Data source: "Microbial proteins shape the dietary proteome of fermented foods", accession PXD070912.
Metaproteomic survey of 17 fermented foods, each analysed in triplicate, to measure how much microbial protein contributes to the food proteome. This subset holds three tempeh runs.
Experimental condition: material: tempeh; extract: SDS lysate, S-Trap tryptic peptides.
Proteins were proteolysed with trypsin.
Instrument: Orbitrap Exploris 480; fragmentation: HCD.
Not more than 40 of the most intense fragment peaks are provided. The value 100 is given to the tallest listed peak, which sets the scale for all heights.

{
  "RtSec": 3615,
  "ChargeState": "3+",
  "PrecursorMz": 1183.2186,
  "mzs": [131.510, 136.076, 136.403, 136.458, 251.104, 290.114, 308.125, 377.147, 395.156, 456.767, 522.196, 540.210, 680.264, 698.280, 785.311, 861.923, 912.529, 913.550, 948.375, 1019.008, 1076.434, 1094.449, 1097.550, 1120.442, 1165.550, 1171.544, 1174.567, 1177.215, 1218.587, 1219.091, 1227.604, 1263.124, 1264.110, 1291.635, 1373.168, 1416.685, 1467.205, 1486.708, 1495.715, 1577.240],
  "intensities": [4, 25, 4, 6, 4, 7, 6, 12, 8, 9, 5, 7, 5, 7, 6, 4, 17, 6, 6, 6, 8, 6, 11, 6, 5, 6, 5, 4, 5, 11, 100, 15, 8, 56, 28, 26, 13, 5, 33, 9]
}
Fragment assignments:
912.529,y8
456.767,y8 2+
1097.550,y20 2+
1227.604,y22 2+
1263.124,y23 2+
1291.635,y24 2+
1373.168,y25 2+
1416.685,y26 2+
1467.205,y27 2+
1495.715,y28 2+
1577.240,y29 2+
308.125,b3
395.156,b4
1094.449,b11
1218.587,y22-H2O 2+
1219.091,y22-NH3 2+
1486.708,y28-H2O 2+
290.114,b3-H2O
377.147,b4-H2O
540.210,b5-H2O
698.280,b7-H2O
785.311,b8-H2O
948.375,b9-H2O
1076.434,b11-H2O
1177.215,p-H2O 3+
251.104,int. SY
136.076,immonium Y
Rank 1: GSYSYGTSYGAPYGTTYETNSSINNPPSRQTVK
Reliability: 90%
Other candidates: none close
Formula: C154H227N41O56 | Bonds covered: 11 of 32 | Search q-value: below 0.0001 | Precursor neutral mass: 3546.634 Da | Stretches of unproven order: G1-Y3, P12-Y13, G14-N25, P26-K33